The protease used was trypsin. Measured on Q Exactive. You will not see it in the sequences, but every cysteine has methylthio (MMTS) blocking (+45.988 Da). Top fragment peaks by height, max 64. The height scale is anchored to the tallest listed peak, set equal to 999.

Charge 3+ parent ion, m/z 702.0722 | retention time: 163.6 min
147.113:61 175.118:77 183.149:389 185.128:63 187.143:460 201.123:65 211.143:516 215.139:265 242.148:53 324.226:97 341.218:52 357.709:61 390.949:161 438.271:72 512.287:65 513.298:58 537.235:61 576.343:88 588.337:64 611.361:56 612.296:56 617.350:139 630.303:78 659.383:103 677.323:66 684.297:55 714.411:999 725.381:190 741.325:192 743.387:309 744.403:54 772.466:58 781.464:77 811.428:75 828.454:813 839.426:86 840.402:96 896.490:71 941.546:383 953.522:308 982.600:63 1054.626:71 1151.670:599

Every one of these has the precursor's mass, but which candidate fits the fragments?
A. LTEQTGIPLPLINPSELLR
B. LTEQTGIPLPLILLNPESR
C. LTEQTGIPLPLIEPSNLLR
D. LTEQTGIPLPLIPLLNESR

Choice A (LTEQTGIPLPLINPSELLR). Tally of matched b and y ions: 13 for A, 10 for B, 10 for C and 10 for D.

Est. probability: 0.99
Fragment assignments:
- 714.411: y6
- 828.454: y7
- 1151.670: y10
- 211.143: IP internal
- 187.143: a2
- 183.149: IP-CO internal
- 941.546: y8
- 743.387: b7
- 953.522: b9
- 215.139: b2
- 725.381: b7-H2O
- 617.350: y5
- 324.226: IPL internal
- 576.343: y10 2+
- 630.303: b6
- 175.118: y1
- 811.428: y7-NH3
- 438.271: PLIN internal
- 1054.626: y9
- 357.709: y6 2+
- 513.298: y4-NH3
- 612.296: b6-H2O
- 341.218: LIN internal